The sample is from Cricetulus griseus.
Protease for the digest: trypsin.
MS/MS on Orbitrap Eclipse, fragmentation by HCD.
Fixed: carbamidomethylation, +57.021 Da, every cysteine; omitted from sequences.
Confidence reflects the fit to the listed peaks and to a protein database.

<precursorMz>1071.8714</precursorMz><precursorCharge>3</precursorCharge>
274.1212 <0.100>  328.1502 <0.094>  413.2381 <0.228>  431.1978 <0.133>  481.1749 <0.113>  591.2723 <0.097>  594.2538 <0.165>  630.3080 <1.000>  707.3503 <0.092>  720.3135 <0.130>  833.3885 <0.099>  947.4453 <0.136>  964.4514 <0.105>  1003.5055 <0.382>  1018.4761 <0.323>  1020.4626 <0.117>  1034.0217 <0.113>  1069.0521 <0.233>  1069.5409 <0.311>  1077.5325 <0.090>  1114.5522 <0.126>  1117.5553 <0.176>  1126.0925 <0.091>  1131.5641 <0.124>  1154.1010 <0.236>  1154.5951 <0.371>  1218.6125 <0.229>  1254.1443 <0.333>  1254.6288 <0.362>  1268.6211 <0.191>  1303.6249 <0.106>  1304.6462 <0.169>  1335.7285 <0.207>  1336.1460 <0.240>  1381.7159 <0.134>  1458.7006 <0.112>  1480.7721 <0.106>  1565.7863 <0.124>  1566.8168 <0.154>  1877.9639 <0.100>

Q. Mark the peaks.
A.
| m/z | ion |
|---|---|
| 630.31 | y5 |
| 1003.51 | y8 +PYI |
| 1131.56 | y9 +Q |
| 1268.62 | y10 +H |
| 1381.72 | y11 +L |
| 1480.77 | y12 +V |
| 1069.05 | y18++ |
| 1154.10 | y20++ +GI |
| 1218.61 | y21++ +E |
| 1254.14 | y22++ +A |
| 1458.70 | y25++ +DMY |
| 413.24 | b4 |
| 707.35 | b6 +MY |
| 964.45 | b9 +AEG |
| 1077.53 | b10 +I |
| 1154.60 | b21++ |
| 1114.55 | y9-NH3 |
| 481.17 | internal-DMYA |

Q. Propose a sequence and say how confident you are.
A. ALIDMYAEGIADLDEIVLHQPYIPQEEK
Est. probability: 99%

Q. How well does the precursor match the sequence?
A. The error is -0.9 ppm, given a calculated m/z of 1071.8723.

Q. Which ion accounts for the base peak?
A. m/z 630.3080, ion y5, the last 5 residues (PQEEK), charge 1+.

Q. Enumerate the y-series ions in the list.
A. y5, y8, y9, y10, y11, y12, y18, y20, y21, y22 and y25.